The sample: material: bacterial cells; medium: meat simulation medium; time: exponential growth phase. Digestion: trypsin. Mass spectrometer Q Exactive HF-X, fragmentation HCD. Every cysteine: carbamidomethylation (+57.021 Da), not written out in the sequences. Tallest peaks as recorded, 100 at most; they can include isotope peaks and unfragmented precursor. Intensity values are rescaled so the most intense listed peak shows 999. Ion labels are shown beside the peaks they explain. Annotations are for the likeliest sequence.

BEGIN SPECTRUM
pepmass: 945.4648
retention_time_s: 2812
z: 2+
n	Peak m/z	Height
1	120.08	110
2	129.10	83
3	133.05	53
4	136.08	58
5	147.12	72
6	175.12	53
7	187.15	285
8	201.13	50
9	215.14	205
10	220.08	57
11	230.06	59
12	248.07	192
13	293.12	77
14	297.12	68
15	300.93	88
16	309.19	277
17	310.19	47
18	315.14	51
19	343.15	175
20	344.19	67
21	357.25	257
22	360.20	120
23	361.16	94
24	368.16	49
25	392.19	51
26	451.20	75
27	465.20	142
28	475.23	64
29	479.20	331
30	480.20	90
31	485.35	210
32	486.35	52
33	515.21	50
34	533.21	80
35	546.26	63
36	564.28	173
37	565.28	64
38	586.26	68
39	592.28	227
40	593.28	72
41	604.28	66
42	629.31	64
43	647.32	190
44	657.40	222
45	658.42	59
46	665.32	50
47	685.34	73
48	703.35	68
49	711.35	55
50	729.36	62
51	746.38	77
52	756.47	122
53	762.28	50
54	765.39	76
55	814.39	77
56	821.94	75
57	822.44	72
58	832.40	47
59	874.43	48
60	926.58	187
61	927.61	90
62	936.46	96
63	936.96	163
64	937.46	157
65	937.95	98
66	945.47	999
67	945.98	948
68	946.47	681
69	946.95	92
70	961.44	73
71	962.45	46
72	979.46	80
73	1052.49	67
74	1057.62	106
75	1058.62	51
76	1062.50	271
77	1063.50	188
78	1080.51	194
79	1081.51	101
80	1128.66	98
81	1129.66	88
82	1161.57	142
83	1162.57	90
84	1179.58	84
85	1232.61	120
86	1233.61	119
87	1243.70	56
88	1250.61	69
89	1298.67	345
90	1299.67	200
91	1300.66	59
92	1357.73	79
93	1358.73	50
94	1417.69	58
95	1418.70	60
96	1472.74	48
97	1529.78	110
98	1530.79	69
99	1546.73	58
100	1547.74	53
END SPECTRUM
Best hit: unassigned
Observed mass: 1888.915 Da